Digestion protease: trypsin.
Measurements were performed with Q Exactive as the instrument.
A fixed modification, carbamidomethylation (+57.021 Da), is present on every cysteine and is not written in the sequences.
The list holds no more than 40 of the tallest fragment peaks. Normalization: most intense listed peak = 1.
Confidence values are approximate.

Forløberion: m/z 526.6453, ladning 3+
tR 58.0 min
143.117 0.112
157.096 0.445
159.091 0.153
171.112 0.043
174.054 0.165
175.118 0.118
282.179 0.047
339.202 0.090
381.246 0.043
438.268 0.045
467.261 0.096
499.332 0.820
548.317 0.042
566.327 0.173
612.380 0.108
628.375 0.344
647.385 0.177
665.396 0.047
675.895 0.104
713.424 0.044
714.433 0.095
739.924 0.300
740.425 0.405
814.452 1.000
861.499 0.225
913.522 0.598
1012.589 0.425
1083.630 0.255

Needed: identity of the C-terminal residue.
Lysine, written K.

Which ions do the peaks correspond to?
ion	m/z
y6	814.452
y4	499.332
y7	913.522
b2	157.096
y8	1012.589
y14 2+ M+1	740.425
y5	628.375
y14 2+	739.924
y9	1083.630
y11 2+	647.385
b7	566.327
imm. W	159.091
int(AV-CO)	143.117
y12 2+	675.895
int(AGPL)	339.202
b8	665.396
int(PLA)	282.179
int(PLAV)	381.246
int(AV)	171.112
b7-H2O	548.317

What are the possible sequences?
VGAGPLAVVWEPVRK (0.99)

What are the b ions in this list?
b2, b7 and b8.